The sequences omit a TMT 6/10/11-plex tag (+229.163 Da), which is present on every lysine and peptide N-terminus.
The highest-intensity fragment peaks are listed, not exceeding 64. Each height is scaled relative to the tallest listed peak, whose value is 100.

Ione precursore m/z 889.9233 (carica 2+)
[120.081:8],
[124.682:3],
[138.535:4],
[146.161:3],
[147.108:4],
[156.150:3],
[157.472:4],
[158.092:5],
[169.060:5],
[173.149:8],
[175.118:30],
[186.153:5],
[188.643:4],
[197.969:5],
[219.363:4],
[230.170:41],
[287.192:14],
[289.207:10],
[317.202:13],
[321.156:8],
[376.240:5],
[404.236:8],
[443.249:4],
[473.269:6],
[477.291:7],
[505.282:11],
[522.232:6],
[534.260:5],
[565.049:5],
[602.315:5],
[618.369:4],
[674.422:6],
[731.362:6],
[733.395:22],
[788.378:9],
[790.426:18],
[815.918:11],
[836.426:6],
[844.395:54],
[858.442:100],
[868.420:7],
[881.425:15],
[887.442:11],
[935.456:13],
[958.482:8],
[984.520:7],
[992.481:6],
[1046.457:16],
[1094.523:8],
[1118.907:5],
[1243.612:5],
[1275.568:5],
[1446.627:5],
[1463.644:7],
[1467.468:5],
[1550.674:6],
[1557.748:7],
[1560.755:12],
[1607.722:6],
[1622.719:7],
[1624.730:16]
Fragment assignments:
| m/z | ion |
|---|---|
| 175.118 | y(1) +R |
| 844.395 | y(7) |
| 1046.457 | y(9) +SD |
| 317.202 | b(1) +S |
| 404.236 | b(2) +S |
| 505.282 | b(3) +T |
| 618.369 | b(4) +L |
| 733.395 | b(5) +D |
| 935.456 | b(7) +SD |
| 992.481 | b(8) +G |
| 158.092 | y(1)-NH3 |
| 321.156 | y(2)-NH3 |
| 522.232 | y(4)-NH3 |
| 289.207 | a(1) |
| 376.240 | a(2) |
| 477.291 | a(3) |
| 120.081 | Imm-F |
| 230.170 | cleaved tag |
Top hit: SSTLDSDGTFNSYR, almost certain, 99%
Elemental formula: C72[13C]4H116N19[15N]O29
Theoretical neutral mass: 1777.8322 Da
Precursor mass error: -0.1 ppm
Matched intensity: 41%
Cleavages seen: 8 of 13
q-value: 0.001
Species: Canis lupus
Neutral mass: 1777.832 Da

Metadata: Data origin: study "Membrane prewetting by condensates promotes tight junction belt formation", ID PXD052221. Sampled organism(s): Canis lupus familiaris. Sample details: strain: MDCK-II. The proteins had been digested by trypsin. Instrument = Orbitrap Fusion Lumos.